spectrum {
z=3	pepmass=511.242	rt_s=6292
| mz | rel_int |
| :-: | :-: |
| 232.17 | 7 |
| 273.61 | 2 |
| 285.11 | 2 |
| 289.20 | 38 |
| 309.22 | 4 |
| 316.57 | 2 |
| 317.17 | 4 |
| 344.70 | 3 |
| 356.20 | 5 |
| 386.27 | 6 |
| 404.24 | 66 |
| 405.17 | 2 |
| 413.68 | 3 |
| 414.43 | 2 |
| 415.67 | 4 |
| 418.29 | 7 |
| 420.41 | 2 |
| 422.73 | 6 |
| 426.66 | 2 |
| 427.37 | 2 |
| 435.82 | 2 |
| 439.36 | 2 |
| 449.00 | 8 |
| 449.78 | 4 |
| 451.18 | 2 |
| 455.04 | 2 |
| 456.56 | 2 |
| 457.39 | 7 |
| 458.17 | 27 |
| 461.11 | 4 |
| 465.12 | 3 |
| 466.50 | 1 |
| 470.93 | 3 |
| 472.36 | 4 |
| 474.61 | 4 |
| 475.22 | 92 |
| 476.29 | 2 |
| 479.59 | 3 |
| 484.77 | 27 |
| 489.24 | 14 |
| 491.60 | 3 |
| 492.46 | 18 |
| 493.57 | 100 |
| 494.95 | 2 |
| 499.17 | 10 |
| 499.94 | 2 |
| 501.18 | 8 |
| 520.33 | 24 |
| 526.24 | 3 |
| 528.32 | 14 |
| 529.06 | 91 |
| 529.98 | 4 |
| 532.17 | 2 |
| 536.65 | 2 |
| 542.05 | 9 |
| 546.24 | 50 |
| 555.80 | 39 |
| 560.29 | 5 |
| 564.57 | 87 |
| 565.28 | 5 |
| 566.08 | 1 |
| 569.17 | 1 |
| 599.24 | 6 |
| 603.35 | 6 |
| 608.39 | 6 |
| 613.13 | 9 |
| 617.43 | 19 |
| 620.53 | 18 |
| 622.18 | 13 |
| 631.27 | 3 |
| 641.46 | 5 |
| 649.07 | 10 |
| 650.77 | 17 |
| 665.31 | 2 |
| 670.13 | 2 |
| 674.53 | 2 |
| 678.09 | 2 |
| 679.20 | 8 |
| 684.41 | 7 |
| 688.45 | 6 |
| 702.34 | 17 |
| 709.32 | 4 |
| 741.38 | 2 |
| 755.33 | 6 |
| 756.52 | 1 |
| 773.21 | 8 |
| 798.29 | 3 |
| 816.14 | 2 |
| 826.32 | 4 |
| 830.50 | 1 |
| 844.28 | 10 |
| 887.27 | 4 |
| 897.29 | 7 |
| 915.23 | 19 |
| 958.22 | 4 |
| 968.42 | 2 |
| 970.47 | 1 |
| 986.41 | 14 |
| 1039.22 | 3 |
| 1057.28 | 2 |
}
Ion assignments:
232.17,y2 +GR
289.20,y3 +G
404.24,y4 +D
475.22,y5 +A
546.24,y6 +A
617.43,y7 +A
688.45,y8 +A
415.67,y10^2 +AA
608.39,y15^2
709.32,y17^2 +DS
317.17,b4
461.11,b6 +GS
603.35,b8 +AA
702.34,b9 +V
773.21,b10 +A
844.28,b11 +A
422.73,b11^2
986.41,b13 +AA
493.57,b13^2
529.06,b14^2 +A
564.57,b15^2 +A
622.18,b16^2 +D
650.77,b17^2 +G
741.38,y9-18
755.33,b10-18
826.32,b11-18
968.42,b13-18
484.77,b13-18^2
520.33,b14-18^2
555.80,b15-18^2
458.17,b12^2 or y5-17
405.17,y4 iso1
476.29,y5 iso1
756.52,b10-18 iso1
First choice: GGDSGSAAVAAAAAADGGR
P(correct): 0.99
Mods: none; Formula: C59H98N22O26; Protein: Major ampullate spidroin 3B variant 3 (MaSp3B3, A0A8X6WIM3); Residues: 2515-2533; Organism: Trichonephila clavipes; Residues whose order the peaks leave open: D3-S4, G5-S6, G18-R19

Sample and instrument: The sample is from Trichonephila clavipes. Recorded for this sample: material: dragline silk. Proteins were subjected to digestion with trypsin. The measurements were made on LTQ Orbitrap. Fragments were measured at unit resolution, so match them within 0.5 m/z.